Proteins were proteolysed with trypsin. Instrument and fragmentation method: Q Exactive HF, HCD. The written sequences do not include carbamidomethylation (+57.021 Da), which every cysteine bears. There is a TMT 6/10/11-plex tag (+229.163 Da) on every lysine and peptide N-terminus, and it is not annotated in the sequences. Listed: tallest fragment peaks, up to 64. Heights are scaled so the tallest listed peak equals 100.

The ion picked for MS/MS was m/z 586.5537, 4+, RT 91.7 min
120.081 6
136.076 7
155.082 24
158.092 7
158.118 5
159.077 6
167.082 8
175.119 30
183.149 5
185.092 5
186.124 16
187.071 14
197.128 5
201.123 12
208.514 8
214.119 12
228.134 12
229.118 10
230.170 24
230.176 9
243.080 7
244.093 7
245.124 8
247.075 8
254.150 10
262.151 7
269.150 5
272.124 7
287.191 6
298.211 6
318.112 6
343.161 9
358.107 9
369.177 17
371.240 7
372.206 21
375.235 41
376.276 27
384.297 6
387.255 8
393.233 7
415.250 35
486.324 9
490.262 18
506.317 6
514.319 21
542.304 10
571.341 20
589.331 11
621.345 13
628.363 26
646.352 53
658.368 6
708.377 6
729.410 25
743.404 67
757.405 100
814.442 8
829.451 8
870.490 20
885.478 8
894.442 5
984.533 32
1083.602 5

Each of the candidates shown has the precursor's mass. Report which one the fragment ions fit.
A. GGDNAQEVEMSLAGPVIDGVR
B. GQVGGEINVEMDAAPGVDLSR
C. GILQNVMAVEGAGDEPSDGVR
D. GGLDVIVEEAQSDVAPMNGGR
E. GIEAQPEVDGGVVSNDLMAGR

B
b and y ion matches: 4 for A, 19 for B, 2 for C, 2 for D and 2 for E.

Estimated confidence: very high
Fragment ions: int PG = 155.082, y1-NH3 = 158.092, int GE-CO = 159.077, y1 = 175.119, int NV-CO = 186.124, int GE = 187.071, int LS = 201.123, int NV = 214.119, int QV = 228.134, int VE = 229.118, tag ion = 230.170, int GGE = 244.093, y2-NH3 = 245.124, int MD = 247.075, int PGV = 254.150, y2 = 262.151, int GVD = 272.124, b1 = 287.191, int MDA = 318.112, int NVE = 343.161, int PGVD = 369.177, y7 2+ = 372.206, y3 = 375.235, a2 = 387.255, b2 = 415.250, a3 = 486.324, y4 = 490.262, b3 = 514.319, b4 = 571.341, y5 = 589.331, b5 = 628.363, y6 = 646.352, a6 = 729.410, y7 = 743.404, b6 = 757.405, y8 = 814.442, b7 = 870.490, y9 = 885.478, b8 = 984.533, b9 = 1083.602